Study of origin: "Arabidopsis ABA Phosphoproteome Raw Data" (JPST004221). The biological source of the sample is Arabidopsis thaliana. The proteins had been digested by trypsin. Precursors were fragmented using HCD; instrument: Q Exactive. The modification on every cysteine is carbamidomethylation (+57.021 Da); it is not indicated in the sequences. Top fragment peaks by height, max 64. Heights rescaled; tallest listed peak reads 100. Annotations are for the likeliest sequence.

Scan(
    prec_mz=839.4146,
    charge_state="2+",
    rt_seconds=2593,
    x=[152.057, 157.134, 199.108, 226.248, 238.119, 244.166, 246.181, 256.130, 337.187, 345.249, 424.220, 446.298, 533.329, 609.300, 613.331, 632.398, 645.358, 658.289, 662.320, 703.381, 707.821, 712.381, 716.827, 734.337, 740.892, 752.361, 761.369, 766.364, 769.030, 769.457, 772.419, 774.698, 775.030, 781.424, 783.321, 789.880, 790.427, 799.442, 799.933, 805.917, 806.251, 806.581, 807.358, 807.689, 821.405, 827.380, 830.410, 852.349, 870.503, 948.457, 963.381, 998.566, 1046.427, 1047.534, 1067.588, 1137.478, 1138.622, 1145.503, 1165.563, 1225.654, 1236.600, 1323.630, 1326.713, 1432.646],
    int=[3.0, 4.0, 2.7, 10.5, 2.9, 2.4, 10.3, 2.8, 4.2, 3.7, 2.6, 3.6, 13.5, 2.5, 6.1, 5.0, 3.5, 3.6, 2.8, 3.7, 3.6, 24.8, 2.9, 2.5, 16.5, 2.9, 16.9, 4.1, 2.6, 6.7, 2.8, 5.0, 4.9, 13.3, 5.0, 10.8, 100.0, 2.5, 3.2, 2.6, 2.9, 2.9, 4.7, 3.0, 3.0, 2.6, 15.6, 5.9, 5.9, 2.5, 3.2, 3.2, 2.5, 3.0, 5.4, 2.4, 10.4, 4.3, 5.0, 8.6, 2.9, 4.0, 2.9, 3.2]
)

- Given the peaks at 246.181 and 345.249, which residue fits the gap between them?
  The two peaks differ by 99.068; this matches valine (V), residue mass 99.068.

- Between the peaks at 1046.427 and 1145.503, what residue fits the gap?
  The two peaks differ by 99.076; this matches valine (V), residue mass 99.068.

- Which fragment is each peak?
  246.181 is y2 +VK | 345.249 is y3 +V | 446.298 is y4 +T | 533.329 is y5 +S | 632.398 is y6 +V | 769.457 is y7 +H | 870.503 is y8 +T | 998.566 is y9 +Q | 1165.563 is y10 +S[Phospho] | 1236.600 is y11 +A | 1323.630 is y12 +S | 662.320 is y12++ | 761.369 is y14++ +PT | 789.880 is y15++ +G | 1046.427 is b10 | 1145.503 is b11 +V | 1432.646 is b14 +STV | 716.827 is b14++ | 766.364 is b15++ +V | 1067.588 is y10-H3PO4 | 1138.622 is y11-H3PO4 | 1225.654 is y12-H3PO4 | 613.331 is y12-H3PO4++ | 1326.713 is y13-H3PO4 | 712.381 is y14-H3PO4++ | 752.361 is y14-H2O++ | 740.892 is y15-H3PO4++ | 337.187 is b4-H2O | 424.220 is b5-H2O | 948.457 is b10-H3PO4 | 658.289 is b13-H2O++ | 707.821 is b14-H2O++ | 790.427 is parent-H3PO4++ | 830.410 is parent-H2O++ | 199.108 is int PT | 238.119 is int GPT-H2O | 256.130 is int GPT

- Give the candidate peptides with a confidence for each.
  VGPTSAS[Phospho]QTHVSTVVK - 99%

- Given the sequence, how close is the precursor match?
  +0.7 ppm, based on a calculated m/z of 839.4140.

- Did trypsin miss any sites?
  Count: 0.